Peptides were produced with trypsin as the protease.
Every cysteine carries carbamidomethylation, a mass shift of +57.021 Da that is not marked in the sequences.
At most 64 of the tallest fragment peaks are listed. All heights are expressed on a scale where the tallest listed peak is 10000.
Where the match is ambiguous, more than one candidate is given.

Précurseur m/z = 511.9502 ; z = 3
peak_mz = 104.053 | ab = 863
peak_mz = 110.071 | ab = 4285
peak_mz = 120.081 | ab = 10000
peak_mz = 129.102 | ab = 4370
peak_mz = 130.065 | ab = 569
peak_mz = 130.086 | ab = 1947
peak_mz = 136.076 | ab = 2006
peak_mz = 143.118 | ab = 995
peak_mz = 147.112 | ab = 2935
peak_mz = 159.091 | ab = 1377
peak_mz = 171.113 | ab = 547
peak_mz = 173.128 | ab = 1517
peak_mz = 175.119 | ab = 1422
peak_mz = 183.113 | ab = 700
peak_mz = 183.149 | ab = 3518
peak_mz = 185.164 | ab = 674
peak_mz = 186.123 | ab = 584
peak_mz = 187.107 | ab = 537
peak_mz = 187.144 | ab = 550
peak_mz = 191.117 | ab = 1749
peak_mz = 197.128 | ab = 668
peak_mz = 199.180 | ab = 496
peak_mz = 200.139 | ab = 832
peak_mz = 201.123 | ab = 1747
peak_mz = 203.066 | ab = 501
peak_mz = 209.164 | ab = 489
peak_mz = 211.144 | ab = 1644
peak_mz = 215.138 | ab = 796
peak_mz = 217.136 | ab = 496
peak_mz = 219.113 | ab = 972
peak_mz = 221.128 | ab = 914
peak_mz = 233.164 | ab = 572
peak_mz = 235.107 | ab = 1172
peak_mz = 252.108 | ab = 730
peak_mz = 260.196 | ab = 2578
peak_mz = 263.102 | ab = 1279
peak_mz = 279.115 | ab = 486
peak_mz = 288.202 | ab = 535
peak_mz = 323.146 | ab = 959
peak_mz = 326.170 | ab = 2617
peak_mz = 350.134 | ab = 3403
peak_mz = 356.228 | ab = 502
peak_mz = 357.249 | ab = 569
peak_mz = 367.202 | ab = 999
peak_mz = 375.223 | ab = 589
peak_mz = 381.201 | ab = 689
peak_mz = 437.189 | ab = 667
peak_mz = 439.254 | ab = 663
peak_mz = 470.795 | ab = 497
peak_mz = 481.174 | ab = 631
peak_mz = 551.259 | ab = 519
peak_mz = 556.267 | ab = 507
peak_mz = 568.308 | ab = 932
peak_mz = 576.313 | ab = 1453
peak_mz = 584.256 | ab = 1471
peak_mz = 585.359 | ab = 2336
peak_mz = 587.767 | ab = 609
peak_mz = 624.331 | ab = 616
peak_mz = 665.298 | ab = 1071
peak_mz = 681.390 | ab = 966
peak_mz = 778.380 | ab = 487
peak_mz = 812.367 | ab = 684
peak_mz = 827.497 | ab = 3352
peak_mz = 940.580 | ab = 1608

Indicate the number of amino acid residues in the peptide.
The peptide is 14 residues long.

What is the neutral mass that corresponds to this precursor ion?
The m/z less the proton mass (1.00728), all multiplied by 3, is 1532.829 Da.

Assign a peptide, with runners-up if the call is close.
ISDFMIGGKPIDLK, high, 99%

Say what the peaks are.
immonium M (104.053); immonium F (120.081); y1-H2O (129.102); y1-NH3 (130.086); y1 (147.112); a2 (173.128); b2-H2O (183.113); b2 (201.123); y2 (260.196); internal PID (326.170); internal SDF (350.134); internal IGGK (356.228); y3 (375.223); internal PIDL (439.254); y9++ (470.795); internal SDFM (481.174); y5 (585.359); y8 (827.497); y9 (940.580)